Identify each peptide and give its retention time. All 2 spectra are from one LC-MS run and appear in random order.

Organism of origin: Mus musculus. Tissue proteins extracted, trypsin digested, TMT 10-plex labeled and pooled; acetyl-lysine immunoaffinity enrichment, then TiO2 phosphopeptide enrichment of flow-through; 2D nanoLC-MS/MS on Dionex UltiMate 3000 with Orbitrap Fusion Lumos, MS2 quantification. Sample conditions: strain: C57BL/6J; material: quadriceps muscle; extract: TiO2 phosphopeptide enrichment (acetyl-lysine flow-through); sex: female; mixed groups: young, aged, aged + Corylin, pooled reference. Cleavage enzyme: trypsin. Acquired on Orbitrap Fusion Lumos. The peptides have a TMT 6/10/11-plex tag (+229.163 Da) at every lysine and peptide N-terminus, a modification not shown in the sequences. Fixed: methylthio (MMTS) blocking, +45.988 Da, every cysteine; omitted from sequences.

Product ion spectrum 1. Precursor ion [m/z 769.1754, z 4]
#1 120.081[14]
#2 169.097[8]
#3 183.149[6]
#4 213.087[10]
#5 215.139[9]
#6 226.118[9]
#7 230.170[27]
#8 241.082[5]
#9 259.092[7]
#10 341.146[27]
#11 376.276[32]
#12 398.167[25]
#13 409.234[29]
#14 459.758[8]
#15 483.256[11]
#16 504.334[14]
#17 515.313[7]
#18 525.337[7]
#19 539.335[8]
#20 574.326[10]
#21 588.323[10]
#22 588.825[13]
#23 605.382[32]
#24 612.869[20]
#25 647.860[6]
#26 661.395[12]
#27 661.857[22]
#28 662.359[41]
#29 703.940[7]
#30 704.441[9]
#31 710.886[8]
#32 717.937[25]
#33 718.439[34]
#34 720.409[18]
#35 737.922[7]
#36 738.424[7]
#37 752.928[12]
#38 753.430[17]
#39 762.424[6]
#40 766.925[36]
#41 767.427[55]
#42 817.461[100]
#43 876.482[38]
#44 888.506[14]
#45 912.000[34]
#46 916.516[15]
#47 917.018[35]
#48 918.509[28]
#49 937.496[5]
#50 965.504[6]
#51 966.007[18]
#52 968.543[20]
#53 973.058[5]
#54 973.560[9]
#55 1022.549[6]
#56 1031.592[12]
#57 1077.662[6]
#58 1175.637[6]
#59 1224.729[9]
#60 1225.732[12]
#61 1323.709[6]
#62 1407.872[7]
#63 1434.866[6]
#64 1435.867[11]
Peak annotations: {"376.28": "y1", "504.33": "y2", "605.38": "y3", "720.41": "y4", "817.46": "y5", "409.23": "y5 2+", "918.51": "y6", "459.76": "y6 2+", "1031.59": "y7", "515.31": "b2", "1175.64": "b8", "588.32": "b8 2+", "661.86": "b9 2+", "766.93": "b11 2+", "965.50": "b16 2+", "762.42": "y13-H2O 2+", "1077.66": "b8-H3PO4", "539.34": "b8-H3PO4 2+", "1224.73": "b9-H3PO4", "612.87": "b9-H3PO4 2+", "661.40": "b10-H3PO4 2+", "1434.87": "b11-H3PO4", "717.94": "b11-H3PO4 2+", "916.52": "b16-H3PO4 2+", "973.06": "b17-H3PO4 2+", "169.10": "int(PA)", "213.09": "int(PD)", "215.14": "int(LT)", "226.12": "int(PAG)", "341.15": "int(PAGD)", "398.17": "int(PAGDG)", "120.08": "immonium F", "230.17": "cleaved tag", "588.83": "b8 2+ iso1", "718.44": "b11-H3PO4 2+ iso1", "767.43": "b11 2+ iso1", "973.56": "b17-H3PO4 2+ iso1", "1225.73": "b9-H3PO4 iso1"}
First choice: ERPIS[Phospho]LGIFPLPAGDGLLTPDTQK, probability 99%
Retention time: 79.0 min

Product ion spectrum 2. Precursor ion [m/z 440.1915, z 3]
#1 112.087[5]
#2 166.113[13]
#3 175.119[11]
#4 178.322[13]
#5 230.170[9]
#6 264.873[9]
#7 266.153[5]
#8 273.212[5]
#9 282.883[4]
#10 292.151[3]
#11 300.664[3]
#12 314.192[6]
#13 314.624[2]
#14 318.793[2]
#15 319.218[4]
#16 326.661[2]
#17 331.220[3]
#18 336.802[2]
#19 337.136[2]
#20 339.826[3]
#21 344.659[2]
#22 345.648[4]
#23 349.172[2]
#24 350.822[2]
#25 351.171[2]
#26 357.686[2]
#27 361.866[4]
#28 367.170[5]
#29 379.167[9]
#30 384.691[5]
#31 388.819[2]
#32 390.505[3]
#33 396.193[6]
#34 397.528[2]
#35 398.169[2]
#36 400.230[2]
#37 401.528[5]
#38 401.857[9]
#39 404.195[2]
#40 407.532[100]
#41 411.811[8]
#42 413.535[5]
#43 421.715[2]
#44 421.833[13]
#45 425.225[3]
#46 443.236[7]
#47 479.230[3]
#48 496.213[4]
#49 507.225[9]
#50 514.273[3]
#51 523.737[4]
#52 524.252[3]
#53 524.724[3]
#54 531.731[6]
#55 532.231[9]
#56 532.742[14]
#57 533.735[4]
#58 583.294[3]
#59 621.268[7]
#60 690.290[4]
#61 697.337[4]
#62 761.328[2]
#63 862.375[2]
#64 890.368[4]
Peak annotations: {"175.12": "y1", "331.22": "y2", "166.11": "y2 2+", "266.15": "y4 2+", "379.17": "b1", "507.23": "b2", "621.27": "b3", "314.19": "y2-NH3", "443.24": "y3-NH3", "514.27": "y4-NH3", "300.66": "y5-H3PO4 2+", "357.69": "y6-H3PO4 2+", "421.72": "y7-H3PO4 2+", "690.29": "b4-H3PO4", "761.33": "b5-H3PO4", "890.37": "b6-H3PO4", "523.74": "b7-H3PO4 2+", "351.17": "a1", "479.23": "a2", "407.53": "parent-H3PO4 3+", "112.09": "immonium R-NH3", "230.17": "cleaved tag"}
First choice: CQNS[Phospho]AERR, probability 99%
Retention time: 14.1 min